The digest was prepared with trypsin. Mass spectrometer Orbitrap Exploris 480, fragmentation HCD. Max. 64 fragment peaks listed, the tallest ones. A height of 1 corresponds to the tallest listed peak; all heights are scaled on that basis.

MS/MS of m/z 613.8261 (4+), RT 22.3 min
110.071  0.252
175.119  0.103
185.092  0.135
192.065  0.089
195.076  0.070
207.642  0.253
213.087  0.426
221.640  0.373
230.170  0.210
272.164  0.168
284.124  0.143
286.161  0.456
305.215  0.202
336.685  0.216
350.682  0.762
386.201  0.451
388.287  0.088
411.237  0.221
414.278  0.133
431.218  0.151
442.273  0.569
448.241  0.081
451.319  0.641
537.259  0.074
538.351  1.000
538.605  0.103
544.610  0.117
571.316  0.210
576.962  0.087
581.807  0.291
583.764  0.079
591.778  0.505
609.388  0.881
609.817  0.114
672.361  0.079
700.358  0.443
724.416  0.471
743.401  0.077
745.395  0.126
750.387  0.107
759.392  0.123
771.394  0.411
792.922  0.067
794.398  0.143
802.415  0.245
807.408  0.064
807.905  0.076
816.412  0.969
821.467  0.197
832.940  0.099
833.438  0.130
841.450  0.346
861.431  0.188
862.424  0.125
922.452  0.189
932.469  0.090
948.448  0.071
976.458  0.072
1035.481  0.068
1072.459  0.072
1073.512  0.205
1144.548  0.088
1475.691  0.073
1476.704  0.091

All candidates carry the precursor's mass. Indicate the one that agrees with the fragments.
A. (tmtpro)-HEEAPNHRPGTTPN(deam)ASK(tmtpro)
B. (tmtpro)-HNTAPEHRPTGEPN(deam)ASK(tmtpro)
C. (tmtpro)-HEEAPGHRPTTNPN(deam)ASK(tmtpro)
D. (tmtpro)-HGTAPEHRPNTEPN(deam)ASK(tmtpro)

C, namely (tmtpro)-HEEAPGHRPTTNPN(deam)ASK(tmtpro).

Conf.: 99%
Ion assignments:
ion	m/z
imm(H)	110.07
internal-PN(deam)-CO	185.09
internal-PN(deam)	213.09
b1++	221.64
internal-PN(deam)A	284.12
b2++	286.16
tag ion	305.22
b3++	350.68
b4++	386.20
y5++	411.24
a1	414.28
b1	442.27
internal-PGHR	448.24
y1	451.32
y2	538.35
b12+++	544.61
b2	571.32
b13+++	576.96
y3	609.39
b8++	609.82
a3	672.36
b3	700.36
y4	724.42
a4	743.40
b11-H2O++	750.39
b11++	759.39
b4	771.39
y12++	792.92
b12-H2O++	807.41
b12-NH3++	807.91
b12++	816.41
y5	821.47
y13-NH3++	832.94
y13-NH3++ isotope	833.44
y13++	841.45
b14++	922.45